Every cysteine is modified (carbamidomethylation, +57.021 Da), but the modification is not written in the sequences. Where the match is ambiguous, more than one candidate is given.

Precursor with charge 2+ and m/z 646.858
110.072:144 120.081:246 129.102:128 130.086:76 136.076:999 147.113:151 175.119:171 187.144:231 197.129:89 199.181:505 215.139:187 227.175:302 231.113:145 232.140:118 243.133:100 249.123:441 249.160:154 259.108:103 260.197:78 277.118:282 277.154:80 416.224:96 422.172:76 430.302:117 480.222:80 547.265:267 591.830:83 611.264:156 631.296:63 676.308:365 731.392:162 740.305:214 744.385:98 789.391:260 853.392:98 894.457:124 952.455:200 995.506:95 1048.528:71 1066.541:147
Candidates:
#1 LLATYGEDGLLK (99%)
PTMs: none | Intensity explained: 39% | Backbone bonds with an ion: 7 of 11 | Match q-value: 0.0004 | Measured neutral mass: 1291.701 Da | Order not shown by the fragments: G6-D8, G9-L10
Peak assignments: 129.102 = y1-H2O; 130.086 = y1-NH3; 136.076 = imm Y; 147.113 = y1; 199.181 = a2; 227.175 = b2; 260.197 = y2; 430.302 = y4; 731.392 = y7; 894.457 = y8; 995.506 = y9; 1048.528 = y10-H2O; 1066.541 = y10

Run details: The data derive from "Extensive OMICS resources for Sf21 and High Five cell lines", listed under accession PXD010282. The study covers Spodoptera frugiperda and Trichoplusia ni. The proteins were cleaved with trypsin. The software merged each recognised isotope cluster into one peak at charge 1.